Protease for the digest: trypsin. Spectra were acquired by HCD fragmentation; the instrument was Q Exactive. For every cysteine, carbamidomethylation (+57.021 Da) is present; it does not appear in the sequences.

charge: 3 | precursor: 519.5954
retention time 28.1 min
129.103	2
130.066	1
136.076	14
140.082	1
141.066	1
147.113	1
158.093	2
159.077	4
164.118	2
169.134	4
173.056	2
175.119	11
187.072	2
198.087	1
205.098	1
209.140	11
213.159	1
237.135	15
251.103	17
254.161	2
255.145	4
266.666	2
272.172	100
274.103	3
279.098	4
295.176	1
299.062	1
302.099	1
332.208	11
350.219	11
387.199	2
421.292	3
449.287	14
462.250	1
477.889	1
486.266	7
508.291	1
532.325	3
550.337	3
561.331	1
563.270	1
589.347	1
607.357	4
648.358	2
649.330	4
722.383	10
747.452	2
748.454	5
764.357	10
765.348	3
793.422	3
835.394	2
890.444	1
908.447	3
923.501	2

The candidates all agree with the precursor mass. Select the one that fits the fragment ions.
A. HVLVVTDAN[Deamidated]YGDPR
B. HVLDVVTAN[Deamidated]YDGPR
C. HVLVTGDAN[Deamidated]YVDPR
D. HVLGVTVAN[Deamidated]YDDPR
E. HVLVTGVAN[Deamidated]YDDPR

The answer is C.

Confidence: 99%
Assigned peaks: 175.12 (y(1) +R), 272.17 (y(2) +P), 387.20 (y(3) +D), 486.27 (y(4) +V), 649.33 (y(5) +Y), 764.36 (y(6) +N[Deamidated]), 835.39 (y(7) +A), 237.14 (b(2) +HV), 350.22 (b(3) +L), 449.29 (b(4) +V), 550.34 (b(5) +T), 607.36 (b(6) +G), 722.38 (b(7) +D), 793.42 (b(8) +A), 908.45 (b(9) +N[Deamidated]), 158.09 (y(1)-NH3), 254.16 (y(2)-H2O), 255.15 (y(2)-NH3), 332.21 (b(3)-H2O), 532.33 (b(5)-H2O), 266.67 (b(5)-H2O^2+), 589.35 (b(6)-H2O), 295.18 (b(6)-H2O^2+), 890.44 (b(9)-H2O), 209.14 (a(2)), 421.29 (a(4)), 141.07 (int TG-H2O), 159.08 (int TG), 173.06 (int GD), 187.07 (int DA), 213.16 (int VL), 251.10 (int N[Deamidated]Y-CO), 274.10 (int TGD), 279.10 (int N[Deamidated]Y), 302.10 (int DAN[Deamidated]), 136.08 (Imm-Y)